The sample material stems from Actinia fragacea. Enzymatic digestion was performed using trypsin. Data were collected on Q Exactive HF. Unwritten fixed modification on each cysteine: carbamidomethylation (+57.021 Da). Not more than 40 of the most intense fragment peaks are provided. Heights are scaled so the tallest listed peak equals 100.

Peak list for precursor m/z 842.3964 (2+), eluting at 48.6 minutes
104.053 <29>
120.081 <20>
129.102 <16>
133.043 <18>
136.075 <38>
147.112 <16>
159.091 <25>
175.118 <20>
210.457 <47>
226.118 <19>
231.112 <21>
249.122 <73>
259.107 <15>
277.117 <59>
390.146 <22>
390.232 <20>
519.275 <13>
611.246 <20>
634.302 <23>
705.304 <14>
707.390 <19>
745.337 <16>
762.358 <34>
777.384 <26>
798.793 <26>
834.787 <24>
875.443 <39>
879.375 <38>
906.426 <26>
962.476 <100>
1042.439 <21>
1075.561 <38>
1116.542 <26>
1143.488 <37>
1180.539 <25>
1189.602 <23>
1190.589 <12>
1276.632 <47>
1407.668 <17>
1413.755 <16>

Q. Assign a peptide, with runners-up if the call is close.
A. EFMSNLSIQDEATAK
Confidence: almost certain

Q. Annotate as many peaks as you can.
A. y1+ (147.112), y4+ (390.232), y5+ (519.275), y6+ (634.302), y7+ (762.358), y8+ (875.443), y9+ (962.476), y10+ (1075.561), y11+ (1189.602), y12+ (1276.632), y13+ (1407.668), b2+ (277.117), y1-H2O+ (129.102), y7-NH3+ (745.337), b2-H2O+ (259.107), b3-H2O+ (390.146), a2+ (249.122), Imm-M (104.053), Imm-F (120.081)

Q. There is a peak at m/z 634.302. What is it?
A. At m/z 634.302 the ion is y6+, which denotes the last 6 residues (DEATAK), charge 1+.